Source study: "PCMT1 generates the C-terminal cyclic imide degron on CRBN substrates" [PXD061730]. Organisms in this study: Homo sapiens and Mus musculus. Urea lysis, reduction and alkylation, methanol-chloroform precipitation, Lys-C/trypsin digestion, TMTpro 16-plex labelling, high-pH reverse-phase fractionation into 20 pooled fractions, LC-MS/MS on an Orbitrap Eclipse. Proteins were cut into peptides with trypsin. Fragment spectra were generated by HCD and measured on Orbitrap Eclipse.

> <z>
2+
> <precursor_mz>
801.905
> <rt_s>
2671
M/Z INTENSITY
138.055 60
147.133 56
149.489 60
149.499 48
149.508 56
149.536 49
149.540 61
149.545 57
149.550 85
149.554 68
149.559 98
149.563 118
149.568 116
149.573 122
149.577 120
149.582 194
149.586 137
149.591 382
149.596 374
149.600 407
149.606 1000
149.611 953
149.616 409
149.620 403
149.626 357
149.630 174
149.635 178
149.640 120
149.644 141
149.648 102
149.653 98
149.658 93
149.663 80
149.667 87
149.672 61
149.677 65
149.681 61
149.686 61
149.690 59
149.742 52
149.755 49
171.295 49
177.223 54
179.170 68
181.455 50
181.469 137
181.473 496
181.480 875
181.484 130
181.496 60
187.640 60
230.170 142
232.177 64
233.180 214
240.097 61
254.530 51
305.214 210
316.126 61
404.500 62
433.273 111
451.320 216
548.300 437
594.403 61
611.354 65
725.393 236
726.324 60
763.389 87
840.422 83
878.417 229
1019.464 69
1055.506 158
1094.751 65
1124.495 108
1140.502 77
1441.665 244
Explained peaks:
- 548.30: b(2)
- 725.39: y(3)
- 878.42: b(5)
- 451.32: y(1)
- 305.21: tag ion
- 1055.51: y(6)
- 433.27: b(1)
- 763.39: b(4)
- 840.42: y(4)
- 611.35: y(2)
Putative peptide: (tmtpro)-QDSQDNC(cam)K(tmtpro) (90%)
Cleavages seen: 6 of 7
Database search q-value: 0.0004
Organism: Mus musculus
Neutral mass: 1601.795 Da